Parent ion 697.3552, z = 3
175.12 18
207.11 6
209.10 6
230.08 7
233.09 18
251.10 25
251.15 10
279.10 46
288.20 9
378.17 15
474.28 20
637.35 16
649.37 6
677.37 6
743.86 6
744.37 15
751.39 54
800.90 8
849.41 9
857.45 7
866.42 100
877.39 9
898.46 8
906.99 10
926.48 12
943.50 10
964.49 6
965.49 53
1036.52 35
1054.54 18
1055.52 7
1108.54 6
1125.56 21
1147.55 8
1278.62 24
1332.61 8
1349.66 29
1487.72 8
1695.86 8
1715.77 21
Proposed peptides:
* YDVILHANQAVDNYWIR, probability 0.99
Molecular formula: C96H140N26O27
Calculated mass: 2089.0381 Da
Mass error: +2.7 ppm
Matched intensity: 77%
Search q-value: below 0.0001
Protein's organism: Sordaria macrospora
Observed mass: 2089.044 Da
Residues whose order the peaks leave open: Y1-D2
Assignments:
866.42: y6
751.39: y5
965.49: y7
279.10: b2
1036.52: y8
1349.66: y11
251.10: a2
1278.62: y10
1125.56: b10
474.28: y3
175.12: y1
1054.54: b9
637.35: y4
378.17: b3
926.48: b8
251.15: internal LH
288.20: y2
1147.55: y9-NH3
1695.86: y14-NH3
230.08: internal DN
1108.54: b10-NH3
743.86: y12++
209.10: internal HA

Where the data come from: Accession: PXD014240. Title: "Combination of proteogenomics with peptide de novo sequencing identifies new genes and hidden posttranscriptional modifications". Origin (species): Sordaria macrospora. The digestion used trypsin.